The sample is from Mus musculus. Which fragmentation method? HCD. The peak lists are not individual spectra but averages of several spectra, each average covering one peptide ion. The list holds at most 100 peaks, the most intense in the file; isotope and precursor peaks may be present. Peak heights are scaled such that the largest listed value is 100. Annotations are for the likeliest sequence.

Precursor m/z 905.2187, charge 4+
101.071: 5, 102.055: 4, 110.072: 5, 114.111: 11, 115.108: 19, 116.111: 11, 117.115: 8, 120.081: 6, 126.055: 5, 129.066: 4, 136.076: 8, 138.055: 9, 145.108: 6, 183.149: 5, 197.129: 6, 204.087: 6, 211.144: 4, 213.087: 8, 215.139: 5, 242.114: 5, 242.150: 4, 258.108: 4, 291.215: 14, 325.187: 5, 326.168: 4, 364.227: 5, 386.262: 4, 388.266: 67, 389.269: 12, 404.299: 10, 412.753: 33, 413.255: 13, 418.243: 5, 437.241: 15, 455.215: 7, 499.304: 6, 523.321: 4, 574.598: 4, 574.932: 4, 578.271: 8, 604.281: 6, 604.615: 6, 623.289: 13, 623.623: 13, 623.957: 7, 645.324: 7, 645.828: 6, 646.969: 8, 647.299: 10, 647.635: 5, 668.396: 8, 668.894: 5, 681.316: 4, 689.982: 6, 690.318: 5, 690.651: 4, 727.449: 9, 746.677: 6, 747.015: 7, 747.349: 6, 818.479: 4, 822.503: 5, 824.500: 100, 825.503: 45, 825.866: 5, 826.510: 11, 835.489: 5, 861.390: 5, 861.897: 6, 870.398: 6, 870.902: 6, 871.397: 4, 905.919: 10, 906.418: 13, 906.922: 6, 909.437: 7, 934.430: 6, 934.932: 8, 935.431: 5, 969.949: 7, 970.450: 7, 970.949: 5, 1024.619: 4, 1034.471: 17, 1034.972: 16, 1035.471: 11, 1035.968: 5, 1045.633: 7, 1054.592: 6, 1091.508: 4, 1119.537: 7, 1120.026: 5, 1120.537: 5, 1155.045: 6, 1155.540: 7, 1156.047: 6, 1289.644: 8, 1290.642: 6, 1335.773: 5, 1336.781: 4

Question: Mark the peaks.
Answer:
291.22  y1 +K(+144.10)
388.27  y2 +P
727.45  y5 +PLE
364.23  y5++
824.50  y6 +P
412.75  y6++
1024.62  y8 +SI
418.24  b3 +(+144.10)-SSV
578.27  b4 +C(+57.02)
909.44  b7 +PPH
455.22  b7++
870.40  b15++
934.43  b17++ +AG
969.95  b18++ +A
1034.47  b19++ +E
1155.05  b22++ +LGA
499.30  y3-H2O
1289.64  b11-H3PO4
645.32  b11-H3PO4++
825.87  b14-H2O++
861.39  b15-H2O++
101.07  internal AG-CO
129.07  internal AG
183.15  internal PL-CO
197.13  internal LT-H2O
211.14  internal PL
215.14  internal LT
242.15  internal LGA
258.11  internal GAE
437.24  internal PPLE
102.06  imm. E
110.07  imm. H
145.11  intact tag
114.11  reporter ion
115.11  reporter ion
116.11  reporter ion
117.12  reporter ion
389.27  y2 isotope
413.26  y6++ isotope
645.83  b11-H3PO4++ isotope
825.50  y6 isotope
826.51  y6 2nd isotope
861.90  b15-H2O++ isotope
870.90  b15++ isotope
871.40  b15++ 2nd isotope
934.93  b17++ isotope
935.43  b17++ 2nd isotope
970.45  b18++ isotope
970.95  b18++ 2nd isotope
1034.97  b19++ isotope
1035.47  b19++ 2nd isotope
1035.97  b19++ 3rd isotope
1155.54  b22++ isotope
1156.05  b22++ 2nd isotope
1290.64  b11-H3PO4 isotope

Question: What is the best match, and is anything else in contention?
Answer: (+144.10)-SSVC(+57.02)PPHPLTS(+79.97)PPSAAGAELGALTASIPPLEPK(+144.10)
Confidence: 85%
Other possibilities: (+144.10)-SSVC(+57.02)PPHPLT(+79.97)SPPSAAGAELGALTASIPPLEPK(+144.10) [10%]
The peaks do not settle the modification site.

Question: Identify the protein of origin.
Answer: Nascent polypeptide-associated complex subunit alpha, muscle-specific form (Naca, P70670), residues 146 to 178.